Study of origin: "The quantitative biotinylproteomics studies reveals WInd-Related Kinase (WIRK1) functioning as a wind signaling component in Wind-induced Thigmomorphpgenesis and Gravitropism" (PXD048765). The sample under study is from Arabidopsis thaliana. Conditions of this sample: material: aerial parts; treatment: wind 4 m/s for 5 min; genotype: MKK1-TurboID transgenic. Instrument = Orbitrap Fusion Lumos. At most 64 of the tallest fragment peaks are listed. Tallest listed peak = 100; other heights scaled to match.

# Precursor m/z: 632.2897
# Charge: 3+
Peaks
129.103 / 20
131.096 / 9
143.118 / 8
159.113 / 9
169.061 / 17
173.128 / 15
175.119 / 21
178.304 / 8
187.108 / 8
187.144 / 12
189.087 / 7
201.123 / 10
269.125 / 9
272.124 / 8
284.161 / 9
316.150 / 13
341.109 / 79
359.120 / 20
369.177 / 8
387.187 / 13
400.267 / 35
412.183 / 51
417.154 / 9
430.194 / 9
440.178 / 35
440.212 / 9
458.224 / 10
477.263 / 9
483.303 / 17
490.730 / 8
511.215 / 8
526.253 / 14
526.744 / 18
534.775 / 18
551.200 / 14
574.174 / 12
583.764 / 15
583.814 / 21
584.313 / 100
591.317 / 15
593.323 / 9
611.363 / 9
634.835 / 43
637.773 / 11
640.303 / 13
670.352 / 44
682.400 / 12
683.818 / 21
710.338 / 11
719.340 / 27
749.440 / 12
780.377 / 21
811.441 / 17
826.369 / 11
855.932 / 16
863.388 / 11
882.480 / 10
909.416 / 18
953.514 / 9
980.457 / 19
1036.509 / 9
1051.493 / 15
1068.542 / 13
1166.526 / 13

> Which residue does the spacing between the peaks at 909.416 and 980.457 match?
The difference is 71.041, which corresponds to alanine (A), residue mass 71.037.

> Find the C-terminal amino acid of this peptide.
Arginine, written R.

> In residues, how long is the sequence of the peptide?
Residues: 18.

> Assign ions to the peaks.
y1	175.119
y3	400.267
y6	780.377
y7	909.416
y8	980.457
y8++	490.730
y9	1051.493
y9++	526.253
y10	1166.526
y10++	583.764
y11++	640.303
y12++	683.818
y13++	719.340
b4	359.120
y4-H3PO4	483.303
y5-H3PO4	611.363
y6-H3PO4	682.400
y7-H3PO4	811.441
y8-H3PO4	882.480
y9-H3PO4	953.514
y9-H3PO4++	477.263
y10-H3PO4	1068.542
y10-H3PO4++	534.775
y11-H3PO4++	591.317
y12-H3PO4++	634.835
y13-H3PO4++	670.352
y13-H2O++	710.338
b2-H2O	169.061
b4-H2O	341.109
b5-H2O	440.178
b6-H2O	511.215
int(SL-CO)	173.128
int(SL)	201.123
int(GDV)	272.124
int(SLD)	316.150
int(ASLD)	387.187

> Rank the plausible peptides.
EGGDVASLDAAEAQT[Phospho]PKR
Match probability: 99%